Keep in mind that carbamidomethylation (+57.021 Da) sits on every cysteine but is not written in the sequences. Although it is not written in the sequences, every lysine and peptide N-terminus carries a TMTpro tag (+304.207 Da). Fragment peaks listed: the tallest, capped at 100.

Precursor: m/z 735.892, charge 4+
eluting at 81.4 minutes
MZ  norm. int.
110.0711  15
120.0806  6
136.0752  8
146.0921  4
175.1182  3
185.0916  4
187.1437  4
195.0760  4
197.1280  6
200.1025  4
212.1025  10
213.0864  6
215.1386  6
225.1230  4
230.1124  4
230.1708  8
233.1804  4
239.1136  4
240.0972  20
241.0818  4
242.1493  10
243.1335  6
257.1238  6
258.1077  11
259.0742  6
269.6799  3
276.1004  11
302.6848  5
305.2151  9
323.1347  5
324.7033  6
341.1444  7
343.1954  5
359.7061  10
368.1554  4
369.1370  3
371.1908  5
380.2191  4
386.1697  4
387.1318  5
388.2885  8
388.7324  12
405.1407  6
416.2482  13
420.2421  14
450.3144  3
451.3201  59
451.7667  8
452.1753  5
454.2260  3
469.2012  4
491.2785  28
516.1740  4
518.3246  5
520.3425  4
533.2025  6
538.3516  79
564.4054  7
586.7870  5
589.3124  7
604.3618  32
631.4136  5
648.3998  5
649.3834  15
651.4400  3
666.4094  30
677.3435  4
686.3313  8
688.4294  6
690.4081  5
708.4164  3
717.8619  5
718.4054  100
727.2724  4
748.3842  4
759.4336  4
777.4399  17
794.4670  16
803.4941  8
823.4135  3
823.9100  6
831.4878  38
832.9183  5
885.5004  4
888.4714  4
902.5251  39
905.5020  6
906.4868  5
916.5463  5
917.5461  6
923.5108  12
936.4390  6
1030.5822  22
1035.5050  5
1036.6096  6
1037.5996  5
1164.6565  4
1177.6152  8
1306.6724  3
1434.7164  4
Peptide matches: {"DALNLAQM[Oxidation]QEQTLQLEQQSK": 0.99}
Modified residues: oxidation on M8 | Chemical formula: C112[13C]14H212N30[15N]4O43S | Intensity explained: 72% | Bond coverage: 15 of 19 | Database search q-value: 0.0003 | Order not shown by the fragments: Q9-E10, Q11-L13, Q14-L15
Peak annotations: 718.41 b4, 538.35 y2, 451.32 y1, 902.53 b6, 831.49 b5, 604.36 b3, 666.41 y3, 491.28 b2, 1030.58 b7, 240.10 internal QE-H2O, 777.44 y4-NH3, 794.47 y4, 649.38 y3-NH3, 420.24 b1, 923.51 y5, 388.73 y4-H2O^2, 258.11 internal QE, 276.10 internal QM[Oxidation], 212.10 internal QT-H2O, 242.15 internal LQ, 305.22 tag ion, 803.49 a5, 1177.62 b8, 243.13 internal LE, 905.50 y5-H2O, 405.14 internal M[Oxidation]QE, 215.14 internal TL, 257.12 internal QQ, 197.13 internal TL-H2O, 324.70 y3-H2O^2, 533.20 internal QM[Oxidation]QE, 387.13 internal M[Oxidation]QE-H2O, 343.20 internal QTL, 371.19 internal QLE, 648.40 y3-H2O, 906.49 y5-NH3, 690.41 a4, 230.11 internal QT, 187.14 internal TL-CO, 386.17 internal QEQ, 1434.72 b10, 225.12 internal LE-H2O, 520.34 y2-H2O, 885.50 b6-NH3, 1164.66 y7, 200.10 internal AQ, 368.16 internal QEQ-H2O, 269.68 y2^2

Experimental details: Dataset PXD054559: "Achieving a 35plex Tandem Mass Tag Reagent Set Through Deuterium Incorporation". Sample origin: Homo sapiens. Sample details: material: cells. Protein digestion was performed with trypsin. MS2 fragmentation method: HCD.